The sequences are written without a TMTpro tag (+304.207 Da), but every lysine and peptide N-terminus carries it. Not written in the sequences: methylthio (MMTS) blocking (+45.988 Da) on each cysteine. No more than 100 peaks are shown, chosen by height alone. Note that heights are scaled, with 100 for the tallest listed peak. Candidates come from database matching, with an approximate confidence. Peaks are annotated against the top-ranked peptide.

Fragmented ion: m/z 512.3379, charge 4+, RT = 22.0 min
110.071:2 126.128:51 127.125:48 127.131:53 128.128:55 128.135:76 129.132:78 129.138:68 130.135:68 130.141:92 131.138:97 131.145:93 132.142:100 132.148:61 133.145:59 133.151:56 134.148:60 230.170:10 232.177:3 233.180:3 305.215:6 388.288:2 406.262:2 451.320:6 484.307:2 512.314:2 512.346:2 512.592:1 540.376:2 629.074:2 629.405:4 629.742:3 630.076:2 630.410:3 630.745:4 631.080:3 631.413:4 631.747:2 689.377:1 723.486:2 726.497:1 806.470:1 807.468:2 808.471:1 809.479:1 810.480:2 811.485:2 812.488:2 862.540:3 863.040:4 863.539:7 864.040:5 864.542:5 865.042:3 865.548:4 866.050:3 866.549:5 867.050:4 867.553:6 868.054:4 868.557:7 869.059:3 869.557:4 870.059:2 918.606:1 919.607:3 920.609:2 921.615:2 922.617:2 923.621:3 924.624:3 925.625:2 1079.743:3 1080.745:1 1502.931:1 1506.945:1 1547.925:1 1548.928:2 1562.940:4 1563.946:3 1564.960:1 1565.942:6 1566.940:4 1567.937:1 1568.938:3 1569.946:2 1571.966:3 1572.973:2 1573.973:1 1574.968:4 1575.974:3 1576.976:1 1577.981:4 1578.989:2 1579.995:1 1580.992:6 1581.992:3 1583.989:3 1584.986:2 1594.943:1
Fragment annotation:
mz,ion
451.320,y1
1079.743,y4
540.376,y4^2
406.262,b1
484.307,b3^2
305.215,cleaved tag
126.128,tag reporter
127.125,tag reporter
127.131,tag reporter
128.128,tag reporter
128.135,tag reporter
129.132,tag reporter
129.138,tag reporter
130.135,tag reporter
130.141,tag reporter
131.138,tag reporter
131.145,tag reporter
132.142,tag reporter
132.148,tag reporter
133.145,tag reporter
133.151,tag reporter
134.148,tag reporter
1080.745,y4 isotope
Candidate: TKEPVKK
Conf.: probable, 90%
Competing matches: n/a
Elemental formula: C69[13C]28H168N14[15N]8O23; Theoretical neutral mass: 2045.3355 Da; Cleavages seen: 3 of 6

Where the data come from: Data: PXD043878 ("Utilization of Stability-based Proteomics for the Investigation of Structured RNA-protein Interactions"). The sample derives from Homo sapiens. The sample: strain: LNCaP; material: nuclear lysate. Cleavage enzyme: trypsin. The fragmentation method was HCD, and the measurements were made on Orbitrap Exploris 480.